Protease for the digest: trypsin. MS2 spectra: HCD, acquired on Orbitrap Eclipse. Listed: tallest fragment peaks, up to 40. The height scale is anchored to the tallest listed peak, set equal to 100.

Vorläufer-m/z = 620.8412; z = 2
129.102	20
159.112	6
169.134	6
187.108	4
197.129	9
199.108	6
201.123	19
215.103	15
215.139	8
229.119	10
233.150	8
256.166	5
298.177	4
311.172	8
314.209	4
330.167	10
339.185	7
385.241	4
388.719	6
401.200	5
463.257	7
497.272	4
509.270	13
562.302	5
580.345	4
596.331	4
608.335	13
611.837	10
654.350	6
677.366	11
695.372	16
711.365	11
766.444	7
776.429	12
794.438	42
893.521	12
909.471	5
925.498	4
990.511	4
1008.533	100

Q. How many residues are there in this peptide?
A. The peptide is 12 residues long.

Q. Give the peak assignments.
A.
  233.150 y2
  197.129 b2
  298.177 b3
  509.270 b5
  608.335 b6
  695.372 b7
  794.438 b8
  893.521 b9
  1008.533 b10
  215.139 y2-18
  330.167 y3-18
  925.498 y9-18
  677.366 b7-18
  776.429 b8-18
  990.511 b10-18
  169.134 a2
  580.345 a6
  766.444 a8
  611.837 precursor-18(2+)
  159.112 int(VS-28)
  187.108 int(VS)
  199.108 int(PT)
  201.123 int(DL-28)
  215.103 int(VD)
  229.119 int(DL)
  311.172 int(PNV)
  401.200 int(SVVD)
  497.272 int(PNVSV)

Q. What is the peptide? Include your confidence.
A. VPTPNVSVVDLT (prob. 98%)

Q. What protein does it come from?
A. Glyceraldehyde-3-phosphate dehydrogenase (GAPDH, P17244), residues 233 to 244 (not unique: other genes encoding it, 14).

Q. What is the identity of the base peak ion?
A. m/z 1008.533 is due to b10, that is, the first 10 residues (VPTPNVSVVD), charge 1+.

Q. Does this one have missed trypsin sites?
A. No missed sites.